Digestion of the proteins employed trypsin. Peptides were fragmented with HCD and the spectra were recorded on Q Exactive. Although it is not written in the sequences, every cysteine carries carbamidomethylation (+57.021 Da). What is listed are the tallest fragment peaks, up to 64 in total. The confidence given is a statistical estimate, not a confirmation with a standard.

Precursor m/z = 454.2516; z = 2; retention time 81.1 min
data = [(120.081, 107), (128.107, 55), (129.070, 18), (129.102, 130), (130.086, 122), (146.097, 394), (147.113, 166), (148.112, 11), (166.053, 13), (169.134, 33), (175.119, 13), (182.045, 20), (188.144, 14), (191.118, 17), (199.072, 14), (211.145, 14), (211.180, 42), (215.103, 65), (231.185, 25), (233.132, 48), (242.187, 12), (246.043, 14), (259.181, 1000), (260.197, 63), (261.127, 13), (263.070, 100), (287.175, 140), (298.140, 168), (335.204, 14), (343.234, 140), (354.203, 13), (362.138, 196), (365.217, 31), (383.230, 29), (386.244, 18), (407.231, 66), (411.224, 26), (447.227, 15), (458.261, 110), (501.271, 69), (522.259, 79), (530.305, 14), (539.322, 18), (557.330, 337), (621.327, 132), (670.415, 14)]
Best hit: [+26.0157]-FIVDM[+15.9949]IK (85%)
PTMs: an acetaldehyde adduct on the N-terminus and oxidation on M5
Calculated monoisotopic mass: 906.4885 Da
Explained intensity: 85%
Backbone bonds with an ion: 5 of 6
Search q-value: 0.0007
Peak annotations: {"147.113": "y1", "260.197": "y2", "407.231": "y3", "522.259": "y4", "621.327": "y5", "287.175": "b2", "386.244": "b3", "501.271": "b4", "129.102": "y1-H2O", "130.086": "y1-NH3", "242.187": "y2-H2O", "343.234": "y3-CH4SO", "458.261": "y4-CH4SO", "557.330": "y5-CH4SO", "670.415": "y6-CH4SO", "146.097": "a1", "259.181": "a2", "215.103": "internal-VD", "233.132": "internal-M[+15.9949]I-CO", "261.127": "internal-M[+15.9949]I", "263.070": "internal-DM[+15.9949]", "362.138": "internal-VDM[+15.9949]", "120.081": "immonium F"}